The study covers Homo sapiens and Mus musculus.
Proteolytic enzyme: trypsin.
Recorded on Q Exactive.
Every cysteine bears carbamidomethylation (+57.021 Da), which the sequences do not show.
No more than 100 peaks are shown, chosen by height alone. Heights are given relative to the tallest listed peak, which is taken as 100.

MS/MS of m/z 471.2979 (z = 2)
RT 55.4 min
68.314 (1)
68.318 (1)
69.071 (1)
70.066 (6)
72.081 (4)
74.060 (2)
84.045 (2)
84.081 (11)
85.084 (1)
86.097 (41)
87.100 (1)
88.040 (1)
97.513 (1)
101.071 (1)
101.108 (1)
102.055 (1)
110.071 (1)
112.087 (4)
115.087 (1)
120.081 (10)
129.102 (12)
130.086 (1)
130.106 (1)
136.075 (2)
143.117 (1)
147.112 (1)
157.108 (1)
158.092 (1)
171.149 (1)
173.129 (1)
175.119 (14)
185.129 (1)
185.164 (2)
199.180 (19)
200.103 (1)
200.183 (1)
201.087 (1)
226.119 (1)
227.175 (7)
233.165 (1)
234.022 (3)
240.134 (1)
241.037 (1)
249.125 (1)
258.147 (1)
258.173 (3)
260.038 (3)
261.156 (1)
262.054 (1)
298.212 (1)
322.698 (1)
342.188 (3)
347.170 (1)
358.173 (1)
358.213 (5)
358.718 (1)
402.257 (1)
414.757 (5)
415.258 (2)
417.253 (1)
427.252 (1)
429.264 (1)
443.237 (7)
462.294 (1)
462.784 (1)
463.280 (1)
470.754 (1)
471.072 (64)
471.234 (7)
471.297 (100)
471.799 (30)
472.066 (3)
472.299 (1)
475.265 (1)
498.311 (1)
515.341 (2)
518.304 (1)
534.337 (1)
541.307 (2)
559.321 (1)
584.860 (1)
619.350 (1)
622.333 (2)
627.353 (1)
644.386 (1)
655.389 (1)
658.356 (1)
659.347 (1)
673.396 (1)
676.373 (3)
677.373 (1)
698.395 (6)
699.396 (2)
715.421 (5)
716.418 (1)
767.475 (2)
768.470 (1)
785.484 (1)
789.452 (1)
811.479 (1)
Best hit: LIAELARR - strong
Elemental formula: C41H76N14O11 | Precursor mass error: -0.6 ppm | Matched intensity: 58% | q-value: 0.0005 | Observed mass: 940.581 Da
Labelled peaks: 175.119 y1+ | 402.257 y3+ | 515.341 y4+ | 258.173 y4++ | 644.386 y5+ | 322.698 y5++ | 715.421 y6+ | 358.213 y6++ | 414.757 y7++ | 227.175 b2+ | 298.212 b3+ | 427.252 b4+ | 767.475 b7+ | 157.108 y1-H2O+ | 158.092 y1-NH3+ | 498.311 y4-NH3+ | 627.353 y5-NH3+ | 698.395 y6-NH3+ | 811.479 y7-NH3+ | 199.180 a2+ | 462.294 precursor-H2O++ | 462.784 precursor-NH3++ | 471.297 precursor++ | 185.129 IA internal | 201.087 AE internal | 84.045 imm E-H2O | 86.097 imm L/I | 102.055 imm E | 112.087 imm R-NH3 | 87.100 imm L/I 13C | 200.183 a2+ 13C | 358.718 y6++ 13C | 415.258 y7++ 13C | 471.799 precursor++ 13C | 472.299 precursor++ 13C2 | 699.396 y6-NH3+ 13C | 716.418 y6+ 13C
Further peaks fit a co-eluting peptide: KAQFFLGTTNKR (3+), giving 475.265 b4+ | 518.304 y4+ | 619.350 y5+ | 622.333 b5+ | 676.373 y6+ | 789.452 y7+